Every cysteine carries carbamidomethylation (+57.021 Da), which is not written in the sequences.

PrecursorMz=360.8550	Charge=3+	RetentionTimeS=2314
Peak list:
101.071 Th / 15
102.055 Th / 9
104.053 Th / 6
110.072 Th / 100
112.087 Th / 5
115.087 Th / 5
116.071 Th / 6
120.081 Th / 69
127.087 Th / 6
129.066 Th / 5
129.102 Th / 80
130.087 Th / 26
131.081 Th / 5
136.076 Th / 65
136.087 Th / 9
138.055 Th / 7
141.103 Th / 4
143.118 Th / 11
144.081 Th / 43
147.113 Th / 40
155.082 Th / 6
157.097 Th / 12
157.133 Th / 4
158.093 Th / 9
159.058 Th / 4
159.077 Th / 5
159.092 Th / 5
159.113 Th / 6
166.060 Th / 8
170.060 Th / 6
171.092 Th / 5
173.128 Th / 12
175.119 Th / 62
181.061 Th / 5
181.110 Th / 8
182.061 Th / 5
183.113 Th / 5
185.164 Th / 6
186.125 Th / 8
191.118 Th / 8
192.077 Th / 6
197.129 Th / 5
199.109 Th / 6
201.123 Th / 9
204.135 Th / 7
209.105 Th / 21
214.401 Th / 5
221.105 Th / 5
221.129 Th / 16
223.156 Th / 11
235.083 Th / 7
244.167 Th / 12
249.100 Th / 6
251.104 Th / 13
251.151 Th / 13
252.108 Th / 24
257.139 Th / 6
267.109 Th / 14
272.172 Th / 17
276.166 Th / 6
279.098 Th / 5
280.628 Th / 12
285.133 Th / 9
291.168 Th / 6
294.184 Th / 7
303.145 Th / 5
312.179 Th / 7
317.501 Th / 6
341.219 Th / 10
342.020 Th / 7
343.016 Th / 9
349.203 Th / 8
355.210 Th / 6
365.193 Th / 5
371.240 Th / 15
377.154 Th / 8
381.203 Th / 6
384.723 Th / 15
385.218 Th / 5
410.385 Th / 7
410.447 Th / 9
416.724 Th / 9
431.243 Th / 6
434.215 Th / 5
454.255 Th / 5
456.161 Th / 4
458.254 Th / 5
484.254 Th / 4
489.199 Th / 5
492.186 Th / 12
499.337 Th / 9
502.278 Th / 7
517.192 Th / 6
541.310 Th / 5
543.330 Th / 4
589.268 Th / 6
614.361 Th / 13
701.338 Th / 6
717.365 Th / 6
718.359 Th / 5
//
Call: TFAM[+15.9949]DKVPR, near certain, 99%
Mods: oxidation on M4
Molecular formula: C47H77N13O14S
Monoisotopic mass: 1079.5434 Da
Explained intensity: 22%
Bonds covered: 7 of 8
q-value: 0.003
Source protein: proton-translocating NAD(P)(+) transhydrogenase (DPMN_021025, A0A9D4NLI1)
Termini: one end was not made by the enzyme
Matched peaks: 120.08 = Imm-F, 175.12 = y1+, 272.17 = y2+, 221.13 = a2+, 371.24 = y3+, 384.72 = y7-CH4SO++, 614.36 = y5+, 158.09 = y1-NH3+, 499.34 = y4+, 416.72 = y7++, 349.20 = y6-CH4SO++, 186.13 = y3++, 381.20 = y6++, 104.05 = Imm-M, 112.09 = Imm-R-NH3

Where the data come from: Source species: Dreissena rostriformis bugensis. Experimental condition: material: digestive gland. The enzyme used for digestion was trypsin. The experiment used Q Exactive HF-X as its mass spectrometer.